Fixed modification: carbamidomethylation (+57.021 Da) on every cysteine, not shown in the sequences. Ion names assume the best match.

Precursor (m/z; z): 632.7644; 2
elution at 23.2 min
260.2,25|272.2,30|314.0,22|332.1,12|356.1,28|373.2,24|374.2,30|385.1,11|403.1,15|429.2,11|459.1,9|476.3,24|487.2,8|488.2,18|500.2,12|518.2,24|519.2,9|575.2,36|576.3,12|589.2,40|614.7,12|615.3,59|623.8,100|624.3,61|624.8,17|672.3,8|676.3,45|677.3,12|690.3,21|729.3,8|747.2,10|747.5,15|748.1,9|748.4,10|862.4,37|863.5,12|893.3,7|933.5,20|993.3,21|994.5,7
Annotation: 272.2 -> y2, 373.2 -> y3, 488.2 -> y4, 575.2 -> y5, 676.3 -> y6, 374.2 -> y7++, 862.4 -> y8, 933.5 -> y9, 332.1 -> b3, 403.1 -> b4, 518.2 -> b5, 589.2 -> b6, 690.3 -> b7, 993.3 -> b10, 356.1 -> y3-NH3, 314.0 -> b3-H2O, 385.1 -> b4-H2O, 500.2 -> b5-H2O, 672.3 -> b7-H2O, 623.8 -> parent-H2O++, 519.2 -> b5 13C, 576.3 -> y5 13C, 677.3 -> y6 13C, 863.5 -> y8 13C
Matches:
1. DSEADATSDTPR, probability 0.99
Modifications: none; Chemical formula: C48H77N15O25; Calculated mass: 1263.5215 Da; Error: -5.7 ppm; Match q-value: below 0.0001; Protein match: Septin-type G domain-containing protein (AB1Y20_005346, A0AB34J3U6); Position in protein: 230-241; Neutral mass: 1263.514 Da

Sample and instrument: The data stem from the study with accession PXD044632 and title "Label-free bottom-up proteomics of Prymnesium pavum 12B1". Species of origin: Prymnesium parvum. Conditions of this sample: strain: 12B1; material: lyophilized cell pellet; extract: tryptic peptides (urea/SDS lysate). Protease used: trypsin. MS/MS on Orbitrap Fusion, fragmentation by CID. Fragments were measured at unit resolution, so match them within 0.5 m/z.